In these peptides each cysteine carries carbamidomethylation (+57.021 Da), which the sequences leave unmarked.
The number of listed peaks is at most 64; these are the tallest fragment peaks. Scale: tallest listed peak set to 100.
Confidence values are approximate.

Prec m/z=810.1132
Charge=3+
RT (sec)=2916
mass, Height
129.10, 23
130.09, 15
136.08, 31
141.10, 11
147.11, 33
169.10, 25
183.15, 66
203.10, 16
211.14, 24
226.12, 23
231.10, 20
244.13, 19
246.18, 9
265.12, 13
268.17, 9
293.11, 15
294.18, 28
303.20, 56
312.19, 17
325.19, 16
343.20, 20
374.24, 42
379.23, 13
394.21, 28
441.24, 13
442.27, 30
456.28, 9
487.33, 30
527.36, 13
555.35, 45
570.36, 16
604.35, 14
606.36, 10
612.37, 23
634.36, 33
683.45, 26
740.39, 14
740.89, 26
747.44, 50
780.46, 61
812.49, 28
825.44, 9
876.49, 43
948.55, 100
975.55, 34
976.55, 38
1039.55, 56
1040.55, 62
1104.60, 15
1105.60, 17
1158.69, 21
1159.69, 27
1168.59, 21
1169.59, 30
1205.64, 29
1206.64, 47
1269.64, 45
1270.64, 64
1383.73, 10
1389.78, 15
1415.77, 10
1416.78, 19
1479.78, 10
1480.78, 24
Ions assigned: 147.11 y1; 246.18 y2; 303.20 y3; 374.24 y4; 487.33 y5; 634.36 y6; 747.44 y7; 876.49 y8; 1039.55 y9; 1168.59 y10; 1269.64 y11; 1479.78 y13; 740.39 y13++; 244.13 b2; 343.20 b3; 442.27 b4; 555.35 b5; 612.37 b6; 780.46 b8; 948.55 b10; 1158.69 b12; 129.10 y1-H2O; 130.09 y1-NH3; 570.36 y6-CH4SO; 683.45 y7-CH4SO; 812.49 y8-CH4SO; 975.55 y9-CH4SO; 1104.60 y10-CH4SO; 1205.64 y11-CH4SO; 1415.77 y13-CH4SO; 226.12 b2-H2O; 325.19 b3-H2O; 527.36 a5; 141.10 internal PA-CO; 169.10 internal PA; 183.15 internal PI-CO; 203.10 internal TE-CO; 211.14 internal PI; 231.10 internal TE; 265.12 internal EY-CO; 268.17 internal IGP; 293.11 internal EY; 294.18 internal PIT-H2O; 312.19 internal PIT; 379.23 internal PAPI; 441.24 internal PITE; 136.08 immonium Y; 740.89 y13++ iso1; 976.55 y9-CH4SO iso1; 1040.55 y9 iso1; 1105.60 y10-CH4SO iso1; 1159.69 b12 iso1; 1169.59 y10 iso1; 1206.64 y11-CH4SO iso1; 1270.64 y11 iso1; 1416.78 y13-CH4SO iso1; 1480.78 y13 iso1
Call: DKVVIGPAPAPITEYELM(ox)IAGVK isolated at M+1 [high]
Mods: oxidation on M18 | Chemical formula: C111H183N25O33S | Monoisotopic mass: 2426.3131 Da | Intensity explained: 95% | Observed mass: 2427.318 Da (M+1 peak) | Order not fixed by the main ion series: D1-K2, P7-A8, P9-A10, P11-I12

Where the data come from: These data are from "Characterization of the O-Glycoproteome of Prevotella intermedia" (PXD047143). The sample is from Prevotella intermedia ATCC 25611 = DSM 20706. Conditions of this sample: strain: ATCC 25611. The protein sample was treated with trypsin for digestion. Acquisition instrument: Orbitrap Fusion Lumos.